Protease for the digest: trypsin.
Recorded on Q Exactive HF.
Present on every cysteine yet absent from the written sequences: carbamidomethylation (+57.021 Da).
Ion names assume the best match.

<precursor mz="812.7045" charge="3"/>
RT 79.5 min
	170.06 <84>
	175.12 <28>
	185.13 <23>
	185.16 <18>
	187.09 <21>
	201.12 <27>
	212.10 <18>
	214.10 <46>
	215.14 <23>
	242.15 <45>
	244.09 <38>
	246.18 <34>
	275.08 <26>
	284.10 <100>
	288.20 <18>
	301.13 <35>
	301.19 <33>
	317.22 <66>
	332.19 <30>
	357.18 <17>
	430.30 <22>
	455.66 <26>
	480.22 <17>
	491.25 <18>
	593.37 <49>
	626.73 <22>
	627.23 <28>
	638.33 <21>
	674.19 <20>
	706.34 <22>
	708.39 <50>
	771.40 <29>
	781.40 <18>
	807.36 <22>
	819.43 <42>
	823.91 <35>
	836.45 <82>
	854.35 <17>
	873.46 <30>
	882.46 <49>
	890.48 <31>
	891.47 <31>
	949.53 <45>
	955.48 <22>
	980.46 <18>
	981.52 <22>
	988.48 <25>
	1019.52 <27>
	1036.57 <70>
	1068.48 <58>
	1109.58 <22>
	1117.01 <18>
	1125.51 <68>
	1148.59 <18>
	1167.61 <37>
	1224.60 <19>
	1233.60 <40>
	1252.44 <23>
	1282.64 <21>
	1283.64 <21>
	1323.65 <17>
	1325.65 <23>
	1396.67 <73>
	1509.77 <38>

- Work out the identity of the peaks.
  185.13,internal IA
201.12,internal SL
242.15,internal LQ
244.09,internal QD
246.18,y2
275.08,internal NC
284.10,b2-17
301.13,b2
317.22,y3
357.18,internal LQD
430.30,y4
455.66,b7-17^2
480.22,internal HIND
593.37,y5
626.73,b10-17^2
674.19,b5-17
708.39,y6
819.43,y7-17
823.91,y14^2
836.45,y7
873.46,y15^2
949.53,y8
988.48,y17^2
1019.52,y9-17
1036.57,y9
1068.48,y18^2
1117.01,y19-17^2
1125.51,y19^2
1167.61,y10
1282.64,y11
1283.64,y11 M+1
1396.67,y12
1509.77,y13

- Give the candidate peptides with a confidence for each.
  WNCDDVHINDMSLQDYIAVK (near certain, 99%)

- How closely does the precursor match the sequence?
  The theoretical m/z is 812.7035, which gives an error of +1.3 ppm.

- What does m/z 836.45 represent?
  m/z: 836.45 | Ion: y7 | Description: the last 7 residues (QDYIAVK), charge 1+

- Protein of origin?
  Small ribosomal subunit protein uS7 domain-containing protein (100114592, A0A7M7Q4S7), residues 47 to 66.

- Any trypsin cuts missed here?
  None present.